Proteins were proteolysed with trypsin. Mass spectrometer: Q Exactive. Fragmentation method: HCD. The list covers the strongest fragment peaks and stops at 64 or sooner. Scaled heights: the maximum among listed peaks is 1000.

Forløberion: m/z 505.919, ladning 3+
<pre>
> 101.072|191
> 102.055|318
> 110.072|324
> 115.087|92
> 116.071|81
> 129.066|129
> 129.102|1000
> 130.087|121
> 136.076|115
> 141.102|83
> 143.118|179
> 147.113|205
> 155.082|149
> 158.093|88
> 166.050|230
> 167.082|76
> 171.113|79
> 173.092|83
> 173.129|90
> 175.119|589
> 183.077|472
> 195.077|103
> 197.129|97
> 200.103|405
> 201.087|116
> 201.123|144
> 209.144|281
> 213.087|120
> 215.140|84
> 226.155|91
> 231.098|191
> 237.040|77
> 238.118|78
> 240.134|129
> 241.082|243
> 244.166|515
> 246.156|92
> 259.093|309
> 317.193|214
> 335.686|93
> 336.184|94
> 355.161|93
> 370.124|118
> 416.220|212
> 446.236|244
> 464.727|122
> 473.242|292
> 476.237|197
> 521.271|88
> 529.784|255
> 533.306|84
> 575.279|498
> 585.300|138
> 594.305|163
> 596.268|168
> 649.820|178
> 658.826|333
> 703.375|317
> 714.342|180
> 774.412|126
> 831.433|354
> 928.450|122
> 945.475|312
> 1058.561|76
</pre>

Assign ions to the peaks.
y1+ 175.119
y2+ 246.156
y3+ 317.193
y4+ 446.236
y5+ 575.279
y6+ 703.375
y7+ 774.412
y8+ 831.433
y8++ 416.220
y9+ 945.475
y9++ 473.242
y10+ 1058.561
y10++ 529.784
y11++ 594.305
y12++ 658.826
b2+ 200.103
y1-NH3+ 158.093
y9-NH3+ 928.450
y9-NH3++ 464.727
y10-NH3++ 521.271
y11-H2O++ 585.300
y12-H2O++ 649.820
y13-NH3++ 714.342
b2-NH3+ 183.077
internal GA 129.066
internal EA-CO 173.092
internal EA 201.087
internal EE-CO 231.098
internal EE-H2O 241.082
internal EE 259.093
imm. Q 101.072
imm. E 102.055

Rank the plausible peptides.
AQEELNGAKEEAAR (firm, 99%)